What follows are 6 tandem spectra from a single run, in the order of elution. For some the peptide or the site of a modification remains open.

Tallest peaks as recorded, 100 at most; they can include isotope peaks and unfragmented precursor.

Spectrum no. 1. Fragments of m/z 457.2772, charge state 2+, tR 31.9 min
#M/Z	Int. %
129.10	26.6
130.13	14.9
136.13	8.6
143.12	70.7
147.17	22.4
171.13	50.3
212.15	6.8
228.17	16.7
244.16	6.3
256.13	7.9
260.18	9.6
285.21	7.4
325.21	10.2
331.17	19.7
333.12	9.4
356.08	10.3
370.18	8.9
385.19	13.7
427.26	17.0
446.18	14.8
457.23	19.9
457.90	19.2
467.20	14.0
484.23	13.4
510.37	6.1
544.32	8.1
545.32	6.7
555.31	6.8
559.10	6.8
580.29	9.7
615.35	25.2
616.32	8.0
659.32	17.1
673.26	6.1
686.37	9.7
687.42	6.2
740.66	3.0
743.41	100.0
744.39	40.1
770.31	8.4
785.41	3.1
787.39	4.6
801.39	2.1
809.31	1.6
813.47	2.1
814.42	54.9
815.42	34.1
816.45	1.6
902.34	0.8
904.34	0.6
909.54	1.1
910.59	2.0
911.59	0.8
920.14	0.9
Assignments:
743.41,y8
143.12,a2
814.42,y9
171.13,b2
744.39,y8 13C
815.42,y9 13C
129.10,y1-H2O
615.35,y6
147.17,y1
331.17,y3
228.17,b3
467.20,b6-NH3
484.23,b6
686.37,y7
260.18,y2
370.18,b5
544.32,y5
616.32,y6 13C
555.31,a7
Ranking:
#1 VAGAANVAIK - almost certain, 99%
Precursor mass error: +0.6 ppm; Specificity: one end was not made by the enzyme; Residues the ladder does not order: none

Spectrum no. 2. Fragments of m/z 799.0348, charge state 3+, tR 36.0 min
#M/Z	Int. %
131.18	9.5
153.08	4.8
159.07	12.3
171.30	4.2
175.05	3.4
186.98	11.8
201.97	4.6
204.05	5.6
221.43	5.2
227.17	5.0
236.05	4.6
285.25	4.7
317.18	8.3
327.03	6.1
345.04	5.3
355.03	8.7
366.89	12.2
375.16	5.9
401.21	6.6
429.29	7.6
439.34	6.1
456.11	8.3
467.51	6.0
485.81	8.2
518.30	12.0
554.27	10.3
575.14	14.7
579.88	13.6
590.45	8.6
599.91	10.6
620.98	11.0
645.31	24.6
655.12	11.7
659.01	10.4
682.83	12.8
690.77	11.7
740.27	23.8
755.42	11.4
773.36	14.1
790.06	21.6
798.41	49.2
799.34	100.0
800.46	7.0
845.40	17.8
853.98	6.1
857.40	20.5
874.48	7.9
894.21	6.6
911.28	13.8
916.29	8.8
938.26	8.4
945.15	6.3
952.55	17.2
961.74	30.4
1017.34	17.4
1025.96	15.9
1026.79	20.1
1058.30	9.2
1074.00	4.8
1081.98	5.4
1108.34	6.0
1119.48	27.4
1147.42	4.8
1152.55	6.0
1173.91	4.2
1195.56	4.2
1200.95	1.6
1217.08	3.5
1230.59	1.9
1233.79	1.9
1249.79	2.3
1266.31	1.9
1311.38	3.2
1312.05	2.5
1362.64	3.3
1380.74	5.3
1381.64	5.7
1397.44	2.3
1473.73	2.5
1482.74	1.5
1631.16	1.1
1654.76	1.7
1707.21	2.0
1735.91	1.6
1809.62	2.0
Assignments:
961.74,y18 2+
1119.48,y21 2+
645.31,y6
740.27,y14 2+
857.40,y8
845.40,y16-NH3 2+ or y16-H2O 2+
1025.96,y19 2+
575.14,b6
911.28,y17 2+
159.07,b2
690.77,y13 2+
655.12,y12 2+
131.18,a2
1058.30,y10
916.29,b9
317.18,a4
456.11,b5-H2O
429.29,y8 2+
945.15,b19-H2O 2+
853.98,y16 2+
327.03,b4-H2O
375.16,y3
1381.64,y13 13C
1380.74,y13
345.04,b4
1195.56,y11
175.05,y1
1362.64,y13-H2O
Ranking:
#1 SAGEETNNLVANHNSPN[+0.9840]GVNAER - highly likely, 95%
Precursor mass error: +1.2 ppm; Residues the ladder does not order: S1-A2, G3-E4, N8-L9, N14-S15, P16-N17, G18-N20, A21-E22

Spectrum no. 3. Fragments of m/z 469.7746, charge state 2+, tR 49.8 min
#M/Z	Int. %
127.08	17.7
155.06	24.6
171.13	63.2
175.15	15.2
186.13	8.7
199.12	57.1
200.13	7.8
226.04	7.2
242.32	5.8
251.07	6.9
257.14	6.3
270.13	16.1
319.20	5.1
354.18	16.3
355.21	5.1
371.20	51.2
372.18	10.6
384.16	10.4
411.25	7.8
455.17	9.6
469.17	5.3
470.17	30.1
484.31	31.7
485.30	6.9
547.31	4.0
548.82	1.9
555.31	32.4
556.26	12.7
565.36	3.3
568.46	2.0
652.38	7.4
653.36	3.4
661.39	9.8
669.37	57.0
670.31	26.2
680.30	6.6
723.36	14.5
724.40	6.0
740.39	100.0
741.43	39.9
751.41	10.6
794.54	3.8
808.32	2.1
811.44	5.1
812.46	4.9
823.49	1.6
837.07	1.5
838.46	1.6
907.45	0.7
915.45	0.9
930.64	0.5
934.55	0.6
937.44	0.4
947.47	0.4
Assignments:
740.39,y7
171.13,a2
199.12,b2
669.37,y6
371.20,y3
741.43,y7 13C
555.31,y5
484.31,y4
670.31,y6 13C
354.18,y3-NH3
270.13,b3
175.15,y1
723.36,y7-NH3
556.26,y5 13C
372.18,y3 13C
384.16,b4
455.17,b5
652.38,y6-NH3
485.30,y4 13C
257.14,y2-NH3
724.40,y7-NH3 13C
811.44,y8
355.21,y3-NH3 13C
794.54,y8-NH3
653.36,y6-NH3 13C
Ranking:
#1 [+26.0157]-TAANALPVR - highly likely, 85%
#2 anything else - less likely, 15%
Precursor mass error: +0.1 ppm; Residues the ladder does not order: P7-V8

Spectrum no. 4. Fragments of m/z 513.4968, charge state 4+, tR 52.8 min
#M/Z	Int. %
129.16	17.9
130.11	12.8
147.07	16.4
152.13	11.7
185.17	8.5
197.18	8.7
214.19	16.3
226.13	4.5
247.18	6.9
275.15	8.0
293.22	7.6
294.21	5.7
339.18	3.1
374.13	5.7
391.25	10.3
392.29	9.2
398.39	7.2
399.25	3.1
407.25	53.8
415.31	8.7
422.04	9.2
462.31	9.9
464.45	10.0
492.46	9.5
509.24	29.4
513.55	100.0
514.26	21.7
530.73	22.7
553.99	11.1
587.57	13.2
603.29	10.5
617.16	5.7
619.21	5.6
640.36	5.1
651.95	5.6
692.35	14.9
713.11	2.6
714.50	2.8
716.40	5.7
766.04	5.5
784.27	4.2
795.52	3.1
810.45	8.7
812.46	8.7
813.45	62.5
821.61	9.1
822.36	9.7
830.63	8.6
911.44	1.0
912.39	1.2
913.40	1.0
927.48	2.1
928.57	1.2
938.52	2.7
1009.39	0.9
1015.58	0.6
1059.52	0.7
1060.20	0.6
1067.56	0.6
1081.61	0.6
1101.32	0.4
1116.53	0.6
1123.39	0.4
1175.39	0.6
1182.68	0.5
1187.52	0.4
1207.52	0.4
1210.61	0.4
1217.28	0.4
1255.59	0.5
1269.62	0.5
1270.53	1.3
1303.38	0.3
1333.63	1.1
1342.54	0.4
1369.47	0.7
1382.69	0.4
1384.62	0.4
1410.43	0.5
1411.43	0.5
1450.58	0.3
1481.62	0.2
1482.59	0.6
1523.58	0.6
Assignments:
509.24,p-H2O 4+
530.73,y9 2+ or b13 3+
129.16,y1-H2O
147.07,y1 or b2 2+
692.35,y6
152.13,a1
553.99,y14 3+ or b9-NH3 2+
603.29,b10-NH3 2+ or b10-H2O 2+
391.25,y3
462.31,y4
492.46,b12 3+
415.31,y7 2+
812.46,y7-NH3
830.63,y14 2+
275.15,b2-H2O
293.22,b2
294.21,y2
651.95,y11 2+
766.04,y13 2+
795.52,b13 2+
927.48,y16-H2O 2+
1059.52,y9
Ranking:
#1 [+42.0106]-HLVENNKDMVHDDAPFK - highly likely, 85%
#2 anything else - less likely, 15%
Precursor mass error: +0.1 ppm; Residues the ladder does not order: H1-L2, K7-D8, M9-V10, F16-K17

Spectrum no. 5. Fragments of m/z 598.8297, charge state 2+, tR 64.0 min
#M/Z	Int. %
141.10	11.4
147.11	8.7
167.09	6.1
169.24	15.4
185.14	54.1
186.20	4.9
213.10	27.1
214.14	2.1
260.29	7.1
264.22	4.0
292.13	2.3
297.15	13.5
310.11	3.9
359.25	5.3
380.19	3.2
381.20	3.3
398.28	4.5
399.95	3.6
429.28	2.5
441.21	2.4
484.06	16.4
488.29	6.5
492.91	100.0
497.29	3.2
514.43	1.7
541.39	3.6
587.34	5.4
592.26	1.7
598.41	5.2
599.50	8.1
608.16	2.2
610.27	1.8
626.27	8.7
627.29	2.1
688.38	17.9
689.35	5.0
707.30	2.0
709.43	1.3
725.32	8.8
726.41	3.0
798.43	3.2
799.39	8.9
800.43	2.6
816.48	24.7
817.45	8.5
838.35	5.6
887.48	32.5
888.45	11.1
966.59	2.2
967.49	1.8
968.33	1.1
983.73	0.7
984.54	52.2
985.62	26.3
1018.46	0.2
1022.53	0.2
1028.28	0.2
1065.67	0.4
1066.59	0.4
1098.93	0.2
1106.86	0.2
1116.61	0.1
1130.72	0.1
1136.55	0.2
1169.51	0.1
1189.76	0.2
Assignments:
492.91,y9 2+
185.14,a2
984.54,y9
887.48,y8
213.10,b2
985.62,y9 13C
816.48,y7
688.38,y6
484.06,y9-H2O 2+
888.45,y8 13C
799.39,y7-NH3
147.11,y1
817.45,y7 13C
260.29,y2
488.29,y4
838.35,b8
587.34,y5
359.25,y3
689.35,y6 13C
310.11,b3
381.20,b4
798.43,y7-H2O
800.43,y7-NH3 13C
292.13,b3-H2O
966.59,y9-H2O
610.27,b6
592.26,b6-H2O
Ranking:
#1 [+26.0157]-DAPAQTVEVLK - more likely than not, 80%
#2 anything else - less likely, 20%

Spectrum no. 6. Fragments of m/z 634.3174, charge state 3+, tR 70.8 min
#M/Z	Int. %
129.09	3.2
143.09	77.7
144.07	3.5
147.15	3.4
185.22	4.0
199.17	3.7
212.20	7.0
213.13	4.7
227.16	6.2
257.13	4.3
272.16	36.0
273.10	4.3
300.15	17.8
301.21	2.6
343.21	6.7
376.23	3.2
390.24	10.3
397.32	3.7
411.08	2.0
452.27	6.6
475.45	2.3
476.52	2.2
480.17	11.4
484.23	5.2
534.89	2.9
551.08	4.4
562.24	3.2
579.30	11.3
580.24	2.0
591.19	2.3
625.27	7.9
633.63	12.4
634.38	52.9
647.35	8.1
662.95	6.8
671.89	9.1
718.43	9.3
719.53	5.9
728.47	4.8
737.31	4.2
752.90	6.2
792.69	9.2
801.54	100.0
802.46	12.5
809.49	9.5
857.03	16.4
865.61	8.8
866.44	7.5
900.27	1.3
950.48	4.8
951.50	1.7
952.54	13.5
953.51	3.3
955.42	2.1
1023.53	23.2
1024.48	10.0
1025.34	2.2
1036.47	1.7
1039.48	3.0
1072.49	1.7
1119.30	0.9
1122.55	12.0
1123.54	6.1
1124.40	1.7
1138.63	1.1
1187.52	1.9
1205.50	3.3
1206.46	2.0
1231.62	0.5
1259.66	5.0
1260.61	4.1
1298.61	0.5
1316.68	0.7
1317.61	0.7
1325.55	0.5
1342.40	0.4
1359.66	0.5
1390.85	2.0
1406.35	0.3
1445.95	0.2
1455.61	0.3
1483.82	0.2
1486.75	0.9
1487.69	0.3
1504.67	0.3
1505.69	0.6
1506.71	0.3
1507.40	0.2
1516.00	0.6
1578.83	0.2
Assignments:
801.54,y14 2+
143.09,a1
272.16,a2
1023.53,y9
300.15,b2
857.03,y15-H2O 2+
952.54,y8
1122.55,y10
390.24,b6 2+
1024.48,y9 13C
718.43,y6
865.61,y7 or y15 2+
647.35,y5
625.27,b5-NH3
1123.54,y10 13C
484.23,y4
1259.66,y11
1260.61,y11 13C
147.15,y1
953.51,y8 13C
129.09,y1-H2O
475.45,b8 2+
1036.47,b9
Ranking:
#1 [+57.0215]-IEPNMHVASFAYSHIK - about even, 50%
#2 IE[+57.0215]PNMHVASFAYSHIK - less likely, 20%
#3 anything else - less likely, 30%
These differ only in where the modification sits.

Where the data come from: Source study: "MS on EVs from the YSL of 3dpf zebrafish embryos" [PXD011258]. Taxonomy: Danio rerio. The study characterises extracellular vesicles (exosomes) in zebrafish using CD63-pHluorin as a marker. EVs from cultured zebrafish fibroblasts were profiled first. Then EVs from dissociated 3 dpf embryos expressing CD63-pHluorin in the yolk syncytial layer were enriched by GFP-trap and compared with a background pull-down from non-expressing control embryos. Recorded for this sample: material: extracellular vesicles. The proteins underwent trypsin digestion. Instrument: LTQ Orbitrap, HCD. Fragment m/z values are accurate only to about 0.5.